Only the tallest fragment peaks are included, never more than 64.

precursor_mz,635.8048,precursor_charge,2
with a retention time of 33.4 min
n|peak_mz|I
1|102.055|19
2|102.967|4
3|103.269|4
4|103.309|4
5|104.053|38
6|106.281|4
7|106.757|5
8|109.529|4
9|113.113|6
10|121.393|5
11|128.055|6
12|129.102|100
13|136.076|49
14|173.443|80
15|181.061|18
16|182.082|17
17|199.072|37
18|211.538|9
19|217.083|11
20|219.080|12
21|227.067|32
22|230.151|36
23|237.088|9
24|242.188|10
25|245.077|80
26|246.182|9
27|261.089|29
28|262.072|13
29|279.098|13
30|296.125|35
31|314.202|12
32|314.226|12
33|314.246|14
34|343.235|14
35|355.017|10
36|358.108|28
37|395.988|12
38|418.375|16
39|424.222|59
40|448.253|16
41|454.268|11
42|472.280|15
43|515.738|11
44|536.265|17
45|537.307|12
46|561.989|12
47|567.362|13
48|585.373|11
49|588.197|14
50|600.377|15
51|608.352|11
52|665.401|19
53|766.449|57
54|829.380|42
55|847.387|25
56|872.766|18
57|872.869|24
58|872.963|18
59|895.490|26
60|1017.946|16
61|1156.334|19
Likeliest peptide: EDMETKIKNY
Assignment confidence: very high
Chemical formula: C54H87N13O20S
Intensity explained: 55%
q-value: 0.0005
Species: Homo sapiens
Precursor neutral mass: 1269.595 Da
Residues the ladder does not order: E1-D2
Assigned peaks: 245.077: b2, 424.222: y3, 766.449: y6, 136.076: imm(Y), 829.380: b7-H2O, 104.053: imm(M), 230.151: internal TK, 296.125: y2, 227.067: b2-H2O, 261.089: internal ME, 358.108: b3-H2O, 895.490: y7, 847.387: b7, 102.055: a1, 665.401: y5, 182.082: y1, 536.265: b9-H2O^2, 448.253: y7^2, 472.280: internal ETKI, 343.235: internal TKI, 588.197: b5-H2O, 279.098: y2-NH3, 537.307: y4, 217.083: a2, 242.188: internal KI

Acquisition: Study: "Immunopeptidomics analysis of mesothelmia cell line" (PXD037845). Organism(s): Homo sapiens. Enzyme field: none; sample not digested. Analysis was carried out on Orbitrap Fusion.